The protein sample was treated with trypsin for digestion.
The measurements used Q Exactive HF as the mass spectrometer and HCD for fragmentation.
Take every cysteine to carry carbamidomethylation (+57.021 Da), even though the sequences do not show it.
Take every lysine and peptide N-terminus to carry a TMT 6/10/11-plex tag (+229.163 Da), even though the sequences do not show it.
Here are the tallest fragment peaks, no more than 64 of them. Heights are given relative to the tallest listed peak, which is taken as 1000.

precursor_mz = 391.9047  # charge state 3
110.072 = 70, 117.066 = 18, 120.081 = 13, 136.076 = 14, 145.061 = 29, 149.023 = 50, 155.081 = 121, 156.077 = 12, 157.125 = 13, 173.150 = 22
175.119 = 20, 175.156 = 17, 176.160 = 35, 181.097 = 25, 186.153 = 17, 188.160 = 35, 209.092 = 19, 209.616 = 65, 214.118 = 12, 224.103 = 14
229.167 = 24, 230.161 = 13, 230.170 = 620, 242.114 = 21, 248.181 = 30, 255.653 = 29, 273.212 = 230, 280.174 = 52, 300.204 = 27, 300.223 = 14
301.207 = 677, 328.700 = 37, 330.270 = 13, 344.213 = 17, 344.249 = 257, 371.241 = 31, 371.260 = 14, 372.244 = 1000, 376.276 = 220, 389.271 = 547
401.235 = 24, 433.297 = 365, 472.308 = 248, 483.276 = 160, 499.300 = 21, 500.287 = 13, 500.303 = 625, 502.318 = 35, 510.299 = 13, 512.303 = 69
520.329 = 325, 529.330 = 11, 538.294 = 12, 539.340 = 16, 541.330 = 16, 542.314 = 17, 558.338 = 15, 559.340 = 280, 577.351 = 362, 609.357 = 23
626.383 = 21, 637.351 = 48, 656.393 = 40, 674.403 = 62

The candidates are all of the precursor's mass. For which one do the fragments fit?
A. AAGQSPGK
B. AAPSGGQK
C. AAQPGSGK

C, AAQPGSGK. Looking at matched b and y ions, we get 4 for A, 3 for B and 8 for C.

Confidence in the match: 99%
Fragment ions:
ion	m/z
int. GS-CO	117.066
int. GS	145.061
int. PG	155.081
int. PGS-H2O	224.103
whole tag	230.170
int. PGS	242.114
a1	273.212
y4-H2O 2+	280.174
b1	301.207
y5-H2O 2+	328.700
a2	344.249
b2	372.244
y1	376.276
y2	433.297
a3	472.308
b3-NH3	483.276
b3	500.303
y3-H2O	502.318
y3	520.329
y4-H2O	559.340
y4	577.351
b5-NH3	637.351
y5-H2O	656.393
y5	674.403